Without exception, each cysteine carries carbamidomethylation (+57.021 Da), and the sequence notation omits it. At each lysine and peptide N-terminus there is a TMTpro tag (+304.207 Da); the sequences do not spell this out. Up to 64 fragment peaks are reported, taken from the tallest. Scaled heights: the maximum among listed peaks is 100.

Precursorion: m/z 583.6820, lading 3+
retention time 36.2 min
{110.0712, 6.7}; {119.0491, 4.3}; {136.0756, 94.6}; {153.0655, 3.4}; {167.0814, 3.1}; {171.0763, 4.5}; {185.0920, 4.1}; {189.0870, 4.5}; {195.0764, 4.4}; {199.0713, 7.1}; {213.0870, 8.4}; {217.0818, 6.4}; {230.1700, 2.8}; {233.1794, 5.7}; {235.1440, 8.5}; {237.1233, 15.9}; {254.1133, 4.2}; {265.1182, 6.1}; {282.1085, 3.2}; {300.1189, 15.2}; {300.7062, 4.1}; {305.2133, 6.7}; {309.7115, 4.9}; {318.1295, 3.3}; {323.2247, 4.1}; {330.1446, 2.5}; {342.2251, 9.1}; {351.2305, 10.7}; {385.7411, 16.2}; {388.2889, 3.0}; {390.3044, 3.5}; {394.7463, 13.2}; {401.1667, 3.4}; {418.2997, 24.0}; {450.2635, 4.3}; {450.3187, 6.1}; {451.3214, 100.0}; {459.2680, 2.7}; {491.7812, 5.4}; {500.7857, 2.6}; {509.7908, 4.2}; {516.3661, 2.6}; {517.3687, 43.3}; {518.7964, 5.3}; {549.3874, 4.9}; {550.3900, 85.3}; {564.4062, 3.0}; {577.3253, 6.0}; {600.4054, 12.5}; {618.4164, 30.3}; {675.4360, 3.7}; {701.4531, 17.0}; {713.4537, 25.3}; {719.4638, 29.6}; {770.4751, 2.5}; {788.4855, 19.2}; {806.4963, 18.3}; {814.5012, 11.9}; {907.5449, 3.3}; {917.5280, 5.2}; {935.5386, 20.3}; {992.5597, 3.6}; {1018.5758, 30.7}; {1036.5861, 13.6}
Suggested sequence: LVTTSETYVK [confident, 99%]
Mods: only the fixed ones | Elemental formula: C67[13C]14H135N13[15N]4O24 | Error: +1.4 ppm | Intensity explained: 78% | Cleavages seen: 9 of 9 | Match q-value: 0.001 | Source protein: Unconventional myosin-Vb (Myo5b, P21271) | Protein positions: 381-390 | Taxon: Mus musculus | Neutral mass: 1748.024 Da | Order taken from the database: none
Matched peaks:
451.32	y1 +K
550.39	y2 +V
713.45	y3 +Y
814.50	y4 +T
418.30	b1 +L
517.37	b2 +V
618.42	b3 +T
719.46	b4 +T
806.50	b5 +S
935.54	b6 +E
1036.59	b7 +T
600.41	b3-H2O
701.45	b4-H2O
788.49	b5-H2O
917.53	b6-H2O
1018.58	b7-H2O
390.30	a1
907.54	a6
171.08	TS-H2O internal
189.09	TS internal
199.07	SE-H2O internal
217.08	SE internal
237.12	TY-CO internal
265.12	TY internal
300.12	TSE-H2O internal
318.13	TSE internal
136.08	imm(Y)
305.21	cleaved tag

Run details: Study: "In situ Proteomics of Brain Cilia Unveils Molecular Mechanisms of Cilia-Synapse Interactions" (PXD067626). The material is from Mus musculus. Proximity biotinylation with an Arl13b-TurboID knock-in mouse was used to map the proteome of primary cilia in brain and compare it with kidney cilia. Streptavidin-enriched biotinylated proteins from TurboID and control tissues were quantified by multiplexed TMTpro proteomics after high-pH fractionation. The sample: extract: streptavidin-enriched biotinylated proteins; fraction: fraction 6. Protein cleavage by trypsin. Which fragmentation method? HCD.